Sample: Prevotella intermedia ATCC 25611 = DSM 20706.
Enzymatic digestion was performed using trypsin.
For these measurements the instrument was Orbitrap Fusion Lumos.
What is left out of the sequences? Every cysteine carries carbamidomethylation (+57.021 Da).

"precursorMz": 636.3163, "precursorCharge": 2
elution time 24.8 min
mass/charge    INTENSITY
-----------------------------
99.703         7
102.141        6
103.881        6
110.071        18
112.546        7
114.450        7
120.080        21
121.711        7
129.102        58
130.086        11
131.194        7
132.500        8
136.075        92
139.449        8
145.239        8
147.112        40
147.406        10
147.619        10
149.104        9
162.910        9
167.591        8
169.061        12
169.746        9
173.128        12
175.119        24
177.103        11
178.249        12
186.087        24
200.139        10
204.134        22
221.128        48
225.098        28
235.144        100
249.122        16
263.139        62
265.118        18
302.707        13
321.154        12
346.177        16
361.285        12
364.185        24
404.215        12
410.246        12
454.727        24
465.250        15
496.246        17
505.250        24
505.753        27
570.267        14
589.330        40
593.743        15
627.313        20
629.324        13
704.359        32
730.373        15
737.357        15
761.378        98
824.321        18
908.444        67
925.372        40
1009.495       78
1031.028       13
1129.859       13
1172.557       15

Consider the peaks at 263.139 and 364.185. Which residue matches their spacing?
With a residue mass of 101.048, threonine (T) matches the gap of 101.046.

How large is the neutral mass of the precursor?
Taking the proton mass 1.00728 off the m/z and then multiplying by 2 gives 1270.618 Da.

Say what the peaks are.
{"147.11": "y1 +K", "204.13": "y2 +G", "404.22": "y4 +AE", "589.33": "y6 +GK", "704.36": "y7 +N(deam)", "761.38": "y8 +G", "908.44": "y9 +F", "454.73": "y9^2+", "1009.50": "y10 +T", "505.25": "y10^2+", "1172.56": "y11 +Y", "263.14": "b2 +VY", "364.19": "b3 +T", "129.10": "y1-H2O", "130.09": "y1-NH3", "496.25": "y10-H2O^2+", "346.18": "b3-H2O", "235.14": "a2", "627.31": "prec-H2O^2+", "200.14": "internal KA", "221.13": "internal TF-CO", "249.12": "internal TF", "265.12": "internal YT", "120.08": "Imm-F", "136.08": "Imm-Y", "505.75": "y10^2+ iso1"}

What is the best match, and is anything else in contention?
VYTFGN(deam)GKAEGK
Assignment confidence: 99%